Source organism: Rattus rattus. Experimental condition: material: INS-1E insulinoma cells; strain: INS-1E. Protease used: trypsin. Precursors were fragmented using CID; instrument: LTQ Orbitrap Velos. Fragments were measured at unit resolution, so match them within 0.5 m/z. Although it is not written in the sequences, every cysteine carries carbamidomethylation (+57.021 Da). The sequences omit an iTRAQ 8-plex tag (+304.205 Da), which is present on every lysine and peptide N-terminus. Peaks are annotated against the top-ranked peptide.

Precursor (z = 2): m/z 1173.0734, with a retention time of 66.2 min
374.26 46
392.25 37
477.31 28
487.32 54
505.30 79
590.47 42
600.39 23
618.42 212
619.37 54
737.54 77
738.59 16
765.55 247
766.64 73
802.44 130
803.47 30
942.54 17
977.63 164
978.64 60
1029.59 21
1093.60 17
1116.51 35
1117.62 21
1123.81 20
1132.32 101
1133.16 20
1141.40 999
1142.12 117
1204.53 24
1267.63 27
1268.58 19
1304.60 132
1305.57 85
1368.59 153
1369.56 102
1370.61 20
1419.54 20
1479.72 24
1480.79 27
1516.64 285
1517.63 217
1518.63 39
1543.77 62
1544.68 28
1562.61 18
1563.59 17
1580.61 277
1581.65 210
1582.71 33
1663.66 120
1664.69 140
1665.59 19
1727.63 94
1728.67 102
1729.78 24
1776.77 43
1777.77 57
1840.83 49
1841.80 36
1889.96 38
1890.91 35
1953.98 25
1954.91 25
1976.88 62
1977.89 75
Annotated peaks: {"802.44": "y7", "1267.63": "y12", "1368.59": "y13 +T", "1580.61": "y15 +PD", "1727.63": "y16 +F", "1840.83": "y17 +L", "1953.98": "y18 +L", "392.25": "b1 +S", "505.30": "b2 +L", "618.42": "b3 +L", "765.55": "b4 +F", "1543.77": "b12", "1562.61": "y15-H2O", "487.32": "b2-H2O", "600.39": "b3-H2O", "477.31": "a2", "590.47": "a3", "737.54": "a4", "977.63": "b6 or y18++", "619.37": "b3 isotope", "766.64": "b4 isotope", "803.47": "y7 isotope", "1268.58": "y12 isotope", "1369.56": "y13 isotope", "1544.68": "b12 isotope", "1581.65": "y15 isotope", "1728.67": "y16 isotope", "1841.80": "y17 isotope", "1954.91": "y18 isotope"}
Call: SLLFPDTSSSGM(+15.99)PGLACER
How sure: 0.99
Modifications: oxidation on M12
Molecular formula: C92[13C]7H161N26[15N]O34S2
Calculated monoisotopic mass: 2344.1346 Da
Error: -1.0 ppm
Intensity explained: 45%
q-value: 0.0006